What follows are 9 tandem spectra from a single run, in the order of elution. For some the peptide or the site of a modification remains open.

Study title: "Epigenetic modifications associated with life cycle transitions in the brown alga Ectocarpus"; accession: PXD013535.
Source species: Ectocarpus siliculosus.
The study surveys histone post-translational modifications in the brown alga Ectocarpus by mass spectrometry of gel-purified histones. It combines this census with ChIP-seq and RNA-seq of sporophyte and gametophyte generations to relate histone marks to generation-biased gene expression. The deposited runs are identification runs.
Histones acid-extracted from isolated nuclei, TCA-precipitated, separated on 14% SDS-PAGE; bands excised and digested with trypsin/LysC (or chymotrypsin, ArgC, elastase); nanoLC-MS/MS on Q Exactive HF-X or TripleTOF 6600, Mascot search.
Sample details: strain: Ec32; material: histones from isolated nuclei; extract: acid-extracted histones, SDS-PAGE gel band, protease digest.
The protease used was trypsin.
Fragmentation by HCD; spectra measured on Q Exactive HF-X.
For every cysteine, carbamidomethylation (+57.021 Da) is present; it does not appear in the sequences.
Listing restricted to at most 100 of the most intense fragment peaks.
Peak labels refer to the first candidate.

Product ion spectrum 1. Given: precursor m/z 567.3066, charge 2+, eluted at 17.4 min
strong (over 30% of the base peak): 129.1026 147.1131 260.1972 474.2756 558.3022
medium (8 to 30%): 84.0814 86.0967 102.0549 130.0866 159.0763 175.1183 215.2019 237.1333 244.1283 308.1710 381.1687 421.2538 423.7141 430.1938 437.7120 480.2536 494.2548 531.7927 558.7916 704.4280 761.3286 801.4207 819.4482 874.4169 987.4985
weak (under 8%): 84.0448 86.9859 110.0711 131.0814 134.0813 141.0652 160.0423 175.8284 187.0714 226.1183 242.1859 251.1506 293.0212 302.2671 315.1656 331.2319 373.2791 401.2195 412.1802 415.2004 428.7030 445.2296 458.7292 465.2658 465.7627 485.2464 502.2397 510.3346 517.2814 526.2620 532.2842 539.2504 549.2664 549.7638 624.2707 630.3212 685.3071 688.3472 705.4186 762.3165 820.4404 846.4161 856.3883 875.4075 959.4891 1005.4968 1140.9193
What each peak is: 84.0814 is imm K-NH3; 86.0967 is imm L/I; 110.0711 is imm H; 129.1026 is y1-H2O; 130.0866 is y1-NH3; 147.1131 is y1; 159.0763 is a2; 187.0714 is b2; 242.1859 is y2-H2O; 244.1283 is internal DK; 251.1506 is internal HL; 260.1972 is y2; 308.1710 is internal GHL; 315.1656 is b3; 373.2791 is y3; 381.1687 is b7²⁺; 401.2195 is y7-H2O²⁺; 412.1802 is b4-H2O; 421.2538 is internal GHLL; 428.7030 is b8-H2O²⁺; 430.1938 is b4; 437.7120 is b8²⁺; 445.2296 is internal HGHL; 465.2658 is y8-H2O²⁺; 465.7627 is y8-NH3²⁺; 474.2756 is y8²⁺; 485.2464 is b9-H2O²⁺; 494.2548 is b9²⁺; 510.3346 is y4; 531.7927 is y9²⁺; 558.3022 is p-H2O²⁺; 558.7916 is p-NH3²⁺; 624.2707 is b6; 704.4280 is y6; 761.3286 is b7; 819.4482 is y7; 846.4161 is a8; 874.4169 is b8; 987.4985 is b9
Candidate sequences:
  ADKDHGHLLK - confident
Formula: C49H80N16O15
Intensity explained: 73%
Observed mass: 1132.599 Da

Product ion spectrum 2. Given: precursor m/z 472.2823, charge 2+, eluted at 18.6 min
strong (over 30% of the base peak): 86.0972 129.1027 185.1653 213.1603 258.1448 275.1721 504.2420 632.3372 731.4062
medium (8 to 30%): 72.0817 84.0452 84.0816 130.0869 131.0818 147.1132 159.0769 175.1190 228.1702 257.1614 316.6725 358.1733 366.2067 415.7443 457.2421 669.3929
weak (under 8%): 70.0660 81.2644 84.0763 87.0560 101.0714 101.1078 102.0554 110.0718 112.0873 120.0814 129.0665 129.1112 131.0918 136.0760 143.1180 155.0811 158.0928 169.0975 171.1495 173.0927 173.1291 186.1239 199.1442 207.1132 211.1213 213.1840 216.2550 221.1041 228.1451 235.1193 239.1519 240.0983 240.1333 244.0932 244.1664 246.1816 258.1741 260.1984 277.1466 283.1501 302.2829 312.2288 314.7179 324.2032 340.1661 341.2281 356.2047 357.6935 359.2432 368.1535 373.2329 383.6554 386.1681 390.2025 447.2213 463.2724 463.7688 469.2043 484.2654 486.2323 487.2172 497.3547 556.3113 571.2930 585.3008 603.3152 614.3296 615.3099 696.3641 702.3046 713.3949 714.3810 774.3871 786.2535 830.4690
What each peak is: 72.0817 is imm V; 84.0452 is imm Q-NH3; 84.0816 is imm K-NH3; 86.0972 is imm L/I; 101.0714 is imm Q; 101.1078 is imm K; 129.1027 is y1-H2O; 130.0869 is y1-NH3; 131.0918 is y1-NH3 iso1; 147.1132 is y1; 171.1495 is internal VV-CO; 185.1653 is a2; 186.1239 is internal KG; 199.1442 is internal VV; 213.1603 is b2; 228.1702 is internal VK; 244.0932 is internal DQ; 257.1614 is y2-H2O; 258.1448 is y2-NH3; 275.1721 is y2; 312.2288 is b3; 316.6725 is y6²⁺; 357.6935 is y7-NH3²⁺; 358.1733 is internal KGGD; 366.2067 is y7²⁺; 390.2025 is y3; 415.7443 is y8²⁺; 447.2213 is y4; 463.7688 is p-NH3²⁺; 486.2323 is y5-H2O; 487.2172 is y5-NH3; 504.2420 is y5; 614.3296 is y6-H2O; 615.3099 is y6-NH3; 632.3372 is y6; 669.3929 is b7; 713.3949 is y7-H2O; 714.3810 is y7-NH3; 731.4062 is y7; 830.4690 is y8
Candidate sequences:
  LVVKGGDQK - confident
Formula: C41H74N12O13
Intensity explained: 78%
Observed mass: 942.550 Da

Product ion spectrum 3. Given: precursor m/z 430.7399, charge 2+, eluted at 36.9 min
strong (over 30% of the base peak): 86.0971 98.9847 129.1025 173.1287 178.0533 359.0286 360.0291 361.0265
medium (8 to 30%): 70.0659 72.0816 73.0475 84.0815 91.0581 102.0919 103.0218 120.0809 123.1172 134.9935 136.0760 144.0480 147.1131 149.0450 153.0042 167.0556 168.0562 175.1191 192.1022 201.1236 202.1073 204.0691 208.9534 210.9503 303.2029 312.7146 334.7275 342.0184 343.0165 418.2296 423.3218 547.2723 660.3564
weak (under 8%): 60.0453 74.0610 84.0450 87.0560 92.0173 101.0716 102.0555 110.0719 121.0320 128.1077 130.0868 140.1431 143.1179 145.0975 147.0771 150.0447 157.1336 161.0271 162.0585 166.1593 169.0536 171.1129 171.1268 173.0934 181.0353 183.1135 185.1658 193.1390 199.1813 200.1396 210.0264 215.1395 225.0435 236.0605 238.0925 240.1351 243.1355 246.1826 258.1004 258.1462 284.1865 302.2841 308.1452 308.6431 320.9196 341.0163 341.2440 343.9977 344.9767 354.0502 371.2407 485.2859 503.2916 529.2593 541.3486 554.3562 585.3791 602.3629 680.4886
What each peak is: 60.0453 is a1; 72.0816 is imm V; 84.0450 is imm E-H2O; 84.0815 is imm K-NH3; 86.0971 is imm L/I; 102.0555 is imm E; 129.1025 is y1-H2O; 130.0868 is y1-NH3; 147.1131 is y1; 173.1287 is a2; 183.1135 is b2-H2O; 201.1236 is b2; 246.1826 is y2; 303.2029 is y3; 418.2296 is y4; 529.2593 is y5-H2O; 547.2723 is y5; 660.3564 is y6
Candidate sequences:
  SLIEN(deam)GVK - fairly confident
Formula: C37H65N9O14
Intensity explained: 28%
Observed mass: 859.465 Da

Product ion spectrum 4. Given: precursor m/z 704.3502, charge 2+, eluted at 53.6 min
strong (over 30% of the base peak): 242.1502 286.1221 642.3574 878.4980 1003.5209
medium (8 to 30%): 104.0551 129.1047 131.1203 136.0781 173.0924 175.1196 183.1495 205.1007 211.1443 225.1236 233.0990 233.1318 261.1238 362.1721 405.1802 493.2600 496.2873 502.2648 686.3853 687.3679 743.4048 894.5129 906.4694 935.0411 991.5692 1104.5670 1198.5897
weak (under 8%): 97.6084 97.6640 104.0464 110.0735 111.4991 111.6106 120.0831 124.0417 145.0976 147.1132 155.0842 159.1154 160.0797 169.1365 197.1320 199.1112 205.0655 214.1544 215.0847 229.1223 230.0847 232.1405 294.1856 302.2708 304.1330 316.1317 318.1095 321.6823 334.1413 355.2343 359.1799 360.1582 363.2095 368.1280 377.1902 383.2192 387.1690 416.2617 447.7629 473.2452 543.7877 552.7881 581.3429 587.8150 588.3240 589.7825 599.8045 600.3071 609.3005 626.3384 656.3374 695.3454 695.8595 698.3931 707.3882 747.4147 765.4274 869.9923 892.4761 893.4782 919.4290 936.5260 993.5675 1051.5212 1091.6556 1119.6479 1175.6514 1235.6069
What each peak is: 104.0551 is imm M; 136.0781 is imm Y; 145.0976 is a2; 155.0842 is b2-H2O; 173.0924 is b2; 175.1196 is y1; 232.1405 is y2; 242.1502 is internal ALG; 261.1238 is internal PY; 286.1221 is b3-H2O; 304.1330 is b3; 316.1317 is internal TMT-H2O; 321.6823 is y6²⁺; 334.1413 is internal TMT; 362.1721 is internal TPY; 387.1690 is b4-H2O; 405.1802 is b4; 416.2617 is y4; 493.2600 is y9-H2O²⁺; 502.2648 is y9²⁺; 543.7877 is y10-H2O²⁺; 552.7881 is y10²⁺; 609.3005 is y11-H2O²⁺; 642.3574 is y6; 695.3454 is p-H2O²⁺; 743.4048 is y7; 906.4694 is y8; 1003.5209 is y9; 1104.5670 is y10; 1235.6069 is y11
Candidate sequences:
  ATMTPYTPEALGR - confident
Formula: C61H98N16O20S
Intensity explained: 51%
Observed mass: 1406.686 Da

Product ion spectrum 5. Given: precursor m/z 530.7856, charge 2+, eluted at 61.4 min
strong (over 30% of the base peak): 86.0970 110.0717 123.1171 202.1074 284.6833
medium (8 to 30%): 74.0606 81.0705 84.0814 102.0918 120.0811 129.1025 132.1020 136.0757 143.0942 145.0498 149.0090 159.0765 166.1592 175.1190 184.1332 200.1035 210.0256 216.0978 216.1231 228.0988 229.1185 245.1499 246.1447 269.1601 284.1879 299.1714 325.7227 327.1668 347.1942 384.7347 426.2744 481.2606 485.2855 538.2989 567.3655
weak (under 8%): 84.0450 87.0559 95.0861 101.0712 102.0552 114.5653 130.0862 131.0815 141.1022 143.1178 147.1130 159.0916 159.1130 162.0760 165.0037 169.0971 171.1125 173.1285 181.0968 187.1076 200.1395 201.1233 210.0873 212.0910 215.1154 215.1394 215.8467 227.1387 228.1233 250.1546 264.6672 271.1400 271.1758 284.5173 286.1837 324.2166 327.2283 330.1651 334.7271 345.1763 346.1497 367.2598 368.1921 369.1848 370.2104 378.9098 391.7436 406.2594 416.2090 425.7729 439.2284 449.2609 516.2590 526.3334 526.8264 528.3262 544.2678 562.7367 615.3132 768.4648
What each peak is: 74.0606 is imm T; 84.0450 is imm Q-NH3; 86.0970 is imm L/I; 87.0559 is imm N; 101.0712 is imm Q; 131.0815 is a2; 132.1020 is y1; 159.0765 is b2; 228.0988 is b3-H2O; 229.1185 is y2-NH3; 246.1447 is y2; 327.1668 is b4-H2O; 330.1651 is y3-NH3; 345.1763 is b4; 347.1942 is y3; 416.2090 is b5; 544.2678 is b6; 615.3132 is b7
Candidate sequences:
  ASSVAQAVTNL - fairly confident
Formula: C44H77N13O17
Intensity explained: 21%
Observed mass: 1059.557 Da

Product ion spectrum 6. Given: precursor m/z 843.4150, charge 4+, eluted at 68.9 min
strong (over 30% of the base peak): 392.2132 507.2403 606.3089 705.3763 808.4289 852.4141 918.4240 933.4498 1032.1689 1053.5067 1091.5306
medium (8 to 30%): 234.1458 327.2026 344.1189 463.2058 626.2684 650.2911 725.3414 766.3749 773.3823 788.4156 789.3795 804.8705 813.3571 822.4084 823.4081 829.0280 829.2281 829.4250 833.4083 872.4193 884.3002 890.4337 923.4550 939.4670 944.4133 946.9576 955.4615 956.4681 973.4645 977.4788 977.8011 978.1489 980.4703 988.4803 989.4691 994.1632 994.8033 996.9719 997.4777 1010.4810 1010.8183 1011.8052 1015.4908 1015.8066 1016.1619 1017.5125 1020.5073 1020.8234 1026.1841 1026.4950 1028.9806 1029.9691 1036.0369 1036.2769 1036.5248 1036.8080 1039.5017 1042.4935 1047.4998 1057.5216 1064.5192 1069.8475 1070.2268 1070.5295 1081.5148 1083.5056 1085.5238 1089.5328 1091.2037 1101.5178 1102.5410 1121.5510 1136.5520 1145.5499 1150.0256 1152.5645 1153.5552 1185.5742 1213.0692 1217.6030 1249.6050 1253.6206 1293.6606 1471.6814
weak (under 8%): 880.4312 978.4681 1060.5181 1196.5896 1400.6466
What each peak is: 234.1458 is y2; 327.2026 is b3; 344.1189 is internal NDN; 392.2132 is y4; 507.2403 is y5; 606.3089 is y6; 705.3763 is y7; 788.4156 is y8-CH4SO; 833.4083 is y23³⁺; 852.4141 is y8; 955.4615 is b26³⁺; 980.4703 is y9; 996.9719 is y19-CH4SO²⁺; 997.4777 is y19-CH4SO²⁺ iso1; 1015.4908 is y28³⁺; 1028.9806 is y19²⁺; 1053.5067 is y29³⁺; 1081.5148 is y10; 1085.5238 is y20²⁺; 1091.2037 is y30³⁺; 1091.5306 is y30³⁺ iso1; 1101.5178 is b20-NH3²⁺; 1136.5520 is b21-H2O²⁺; 1145.5499 is b21²⁺; 1152.5645 is y11; 1153.5552 is y22-CH4SO²⁺; 1185.5742 is y22²⁺; 1217.6030 is y23-CH4SO²⁺; 1249.6050 is y23²⁺; 1253.6206 is y12
Candidate sequences:
  VINDNFGIKEALMTTVHAM(diox)TATQM(ox)VVDGTSK - tentative
  VINDNFGIKEALM(diox)TTVHAMTATQM(ox)VVDGTSK - doubtful
  VINDNFGIKEALM(ox)TTVHAM(diox)TATQMVVDGTSK - doubtful
The site of the modification is ambiguous.
Observed mass: 3369.631 Da

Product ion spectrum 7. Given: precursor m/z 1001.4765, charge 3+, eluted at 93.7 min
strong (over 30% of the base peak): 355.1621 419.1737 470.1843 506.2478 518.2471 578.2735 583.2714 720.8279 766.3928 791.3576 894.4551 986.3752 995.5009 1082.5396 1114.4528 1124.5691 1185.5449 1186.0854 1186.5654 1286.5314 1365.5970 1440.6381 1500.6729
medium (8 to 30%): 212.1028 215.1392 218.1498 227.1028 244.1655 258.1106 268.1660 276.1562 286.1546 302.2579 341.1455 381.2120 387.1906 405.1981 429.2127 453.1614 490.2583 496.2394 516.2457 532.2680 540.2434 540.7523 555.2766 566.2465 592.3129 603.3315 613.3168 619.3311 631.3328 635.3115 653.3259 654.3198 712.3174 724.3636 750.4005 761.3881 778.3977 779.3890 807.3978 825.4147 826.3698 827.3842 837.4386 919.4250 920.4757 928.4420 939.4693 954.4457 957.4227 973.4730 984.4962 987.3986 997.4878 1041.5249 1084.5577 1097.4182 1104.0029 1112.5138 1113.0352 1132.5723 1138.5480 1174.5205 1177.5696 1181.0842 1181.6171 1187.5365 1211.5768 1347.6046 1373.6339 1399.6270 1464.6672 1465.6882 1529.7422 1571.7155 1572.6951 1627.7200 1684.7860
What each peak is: 218.1498 is y2; 355.1621 is internal PEQ; 381.2120 is y3; 419.1737 is b3; 496.2394 is y4; 518.2471 is b4; 540.2434 is internal PEQGQ; 566.2465 is y5-NH3; 583.2714 is y5; 603.3315 is a5; 613.3168 is b5-H2O; 631.3328 is b5; 653.3259 is internal PEQGQL; 712.3174 is y6; 750.4005 is a6; 778.3977 is b6; 826.3698 is y7; 986.3752 is y8; 1097.4182 is y9-NH3; 1104.0029 is y20-NH3²⁺; 1112.5138 is y20²⁺; 1114.4528 is y9; 1286.5314 is y11; 1399.6270 is y12; 1500.6729 is y13; 1571.7155 is y14; 1684.7860 is y15
Candidate sequences:
  TMWVLFPEQGQLATITAQCNESDYAK selected as M+1 - confident
Formula: C132H201N33O43S2
Intensity explained: 33%
Observed mass: 3001.408 Da (M+1 peak)

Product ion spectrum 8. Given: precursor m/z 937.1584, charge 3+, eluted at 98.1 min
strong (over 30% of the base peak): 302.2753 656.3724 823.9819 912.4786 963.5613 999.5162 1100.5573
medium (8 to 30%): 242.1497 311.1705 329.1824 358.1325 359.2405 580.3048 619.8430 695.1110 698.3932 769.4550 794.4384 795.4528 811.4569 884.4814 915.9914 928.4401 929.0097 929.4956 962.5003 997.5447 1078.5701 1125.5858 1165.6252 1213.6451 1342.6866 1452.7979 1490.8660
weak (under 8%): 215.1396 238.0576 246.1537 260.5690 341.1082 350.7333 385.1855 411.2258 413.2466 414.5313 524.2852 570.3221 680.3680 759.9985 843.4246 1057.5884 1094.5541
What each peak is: 215.1396 is b2; 242.1497 is internal LQ; 246.1537 is y2; 311.1705 is b3-H2O; 329.1824 is b3; 358.1325 is internal QDN; 359.2405 is y3; 411.2258 is internal IPAE; 570.3221 is b5; 656.3724 is y6; 680.3680 is b6-H2O; 698.3932 is b6; 769.4550 is y7; 794.4384 is b7-NH3; 811.4569 is b7; 884.4814 is y8; 997.5447 is b8; 999.5162 is y9; 1100.5573 is y10; 1213.6451 is y11
Candidate sequences:
  LTNLQQLWLQDNQLTDDIPAELAR selected as M+1 - confident
Formula: C123H198N34O41
Intensity explained: 51%
Observed mass: 2808.453 Da (M+1 peak)

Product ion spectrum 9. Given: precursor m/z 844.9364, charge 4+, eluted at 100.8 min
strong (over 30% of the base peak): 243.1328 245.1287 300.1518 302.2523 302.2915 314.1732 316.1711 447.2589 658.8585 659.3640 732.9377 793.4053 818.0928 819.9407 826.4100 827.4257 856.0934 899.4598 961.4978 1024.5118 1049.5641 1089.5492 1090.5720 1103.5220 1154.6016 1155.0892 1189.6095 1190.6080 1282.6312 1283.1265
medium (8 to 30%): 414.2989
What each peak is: 314.1732 is b3; 658.8585 is y11²⁺; 659.3640 is y11²⁺ iso1; 793.4053 is y21³⁺; 1089.5492 is y19²⁺; 1189.6095 is y21²⁺; 1282.6312 is y23²⁺; 1283.1265 is y23²⁺ iso1
Candidate sequences:
  EALLEAALDAAEGADMLM(ox)VKPGMPYLDVIRR selected as M+2 - doubtful
  EALLEAALDAAEGADM(ox)LMVKPGMPYLDVIRR selected as M+2 - doubtful
The site of the modification is ambiguous.
Observed mass: 3375.716 Da (M+2 peak)